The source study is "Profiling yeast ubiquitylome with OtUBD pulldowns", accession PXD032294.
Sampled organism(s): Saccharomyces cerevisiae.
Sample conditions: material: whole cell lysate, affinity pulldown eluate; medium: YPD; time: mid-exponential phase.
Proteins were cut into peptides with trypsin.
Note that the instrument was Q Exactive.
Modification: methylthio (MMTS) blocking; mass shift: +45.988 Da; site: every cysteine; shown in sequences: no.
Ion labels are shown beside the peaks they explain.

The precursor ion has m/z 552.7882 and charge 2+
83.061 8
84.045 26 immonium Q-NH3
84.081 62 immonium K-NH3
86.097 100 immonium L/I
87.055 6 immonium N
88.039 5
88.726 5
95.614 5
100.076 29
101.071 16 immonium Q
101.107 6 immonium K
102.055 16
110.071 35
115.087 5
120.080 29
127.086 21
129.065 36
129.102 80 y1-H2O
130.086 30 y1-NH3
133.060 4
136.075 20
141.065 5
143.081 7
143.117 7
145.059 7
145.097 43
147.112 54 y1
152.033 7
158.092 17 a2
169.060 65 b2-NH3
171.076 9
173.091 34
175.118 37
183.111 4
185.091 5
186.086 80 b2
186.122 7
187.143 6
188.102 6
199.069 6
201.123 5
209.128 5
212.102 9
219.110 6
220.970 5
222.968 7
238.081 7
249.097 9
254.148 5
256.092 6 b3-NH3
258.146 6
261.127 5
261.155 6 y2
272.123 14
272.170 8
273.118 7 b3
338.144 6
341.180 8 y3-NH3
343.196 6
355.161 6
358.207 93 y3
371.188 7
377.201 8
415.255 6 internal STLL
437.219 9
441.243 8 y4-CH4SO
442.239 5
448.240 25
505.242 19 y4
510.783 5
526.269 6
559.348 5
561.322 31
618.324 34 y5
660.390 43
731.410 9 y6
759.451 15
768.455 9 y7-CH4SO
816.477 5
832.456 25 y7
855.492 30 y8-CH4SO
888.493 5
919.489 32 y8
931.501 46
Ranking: {"GQSTLLM(ox)PNK": "99%"}
PTMs: oxidation on M7 | Elemental formula: C46H81N13O16S | Error: -2.4 ppm | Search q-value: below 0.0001 | Source protein: Eukaryotic peptide chain release factor GTP-binding subunit (SUP35, P05453) | Protein's organism: Saccharomyces cerevisiae | Residues whose order the peaks leave open: G1-Q2